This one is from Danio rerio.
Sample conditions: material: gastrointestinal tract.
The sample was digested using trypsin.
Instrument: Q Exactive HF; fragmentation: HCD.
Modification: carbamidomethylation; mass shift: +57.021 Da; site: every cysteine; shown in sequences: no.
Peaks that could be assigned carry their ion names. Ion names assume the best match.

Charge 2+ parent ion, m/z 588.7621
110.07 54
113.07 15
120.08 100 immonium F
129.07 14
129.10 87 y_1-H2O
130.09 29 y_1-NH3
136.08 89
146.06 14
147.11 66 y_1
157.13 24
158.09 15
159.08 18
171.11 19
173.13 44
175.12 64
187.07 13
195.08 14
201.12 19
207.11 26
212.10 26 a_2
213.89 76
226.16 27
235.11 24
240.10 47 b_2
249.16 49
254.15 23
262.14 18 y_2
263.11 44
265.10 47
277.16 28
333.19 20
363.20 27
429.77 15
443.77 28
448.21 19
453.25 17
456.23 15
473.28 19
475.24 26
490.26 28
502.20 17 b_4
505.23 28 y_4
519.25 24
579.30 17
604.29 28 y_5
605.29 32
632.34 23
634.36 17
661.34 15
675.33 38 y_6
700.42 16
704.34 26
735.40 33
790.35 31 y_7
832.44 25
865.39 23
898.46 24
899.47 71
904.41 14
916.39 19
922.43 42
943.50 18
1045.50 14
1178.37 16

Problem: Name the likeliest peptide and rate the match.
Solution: {"(pyro)-QQFDAVNEDK": "confident"}

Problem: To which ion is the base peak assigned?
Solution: The peak at m/z 120.08 comes from immonium F, that is, the immonium ion of phenylalanine.